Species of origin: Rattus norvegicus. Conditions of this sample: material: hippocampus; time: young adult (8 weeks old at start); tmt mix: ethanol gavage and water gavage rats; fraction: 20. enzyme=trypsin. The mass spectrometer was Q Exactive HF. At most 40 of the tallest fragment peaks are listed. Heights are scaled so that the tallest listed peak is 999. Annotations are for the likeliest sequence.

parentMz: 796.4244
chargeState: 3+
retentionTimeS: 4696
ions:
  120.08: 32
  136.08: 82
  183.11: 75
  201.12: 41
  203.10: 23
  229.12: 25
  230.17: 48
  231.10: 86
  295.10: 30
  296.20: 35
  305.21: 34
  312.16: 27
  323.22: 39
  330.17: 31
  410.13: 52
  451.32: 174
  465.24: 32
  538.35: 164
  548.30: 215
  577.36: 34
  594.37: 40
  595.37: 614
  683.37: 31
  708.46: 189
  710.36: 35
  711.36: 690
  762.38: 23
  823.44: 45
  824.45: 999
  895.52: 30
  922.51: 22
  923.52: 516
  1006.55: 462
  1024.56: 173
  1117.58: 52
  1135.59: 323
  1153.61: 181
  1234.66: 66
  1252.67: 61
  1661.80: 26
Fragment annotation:
y1 +K[+304.2071] 451.32
y2 +S 538.35
y3 +G 595.37
y4 +L 708.46
y8 1006.55
y9 +E 1135.59
y10 +V 1234.66
b3 +[+304.2071]-GAD 548.30
b4 +Y 711.36
b5 +L 824.45
b6 +V 923.52
b7 +T 1024.56
b8 +E 1153.61
b9 +V 1252.67
y3-H2O 577.36
y9-H2O 1117.58
b14-H2O 1661.80
a4 683.37
a6 895.52
internal VT-H2O 183.11
internal VT 201.12
internal TE-CO 203.10
internal EV 229.12
internal TE 231.10
internal VTE-H2O 312.16
internal VTE 330.17
immonium Y 136.08
whole tag 305.21
Match: [+304.2071]-GADYLVTEVEN[-17.0265]GGSLGSK[+304.2071] (0.70) or another sequence or form (0.30)
Precursor neutral mass: 2386.251 Da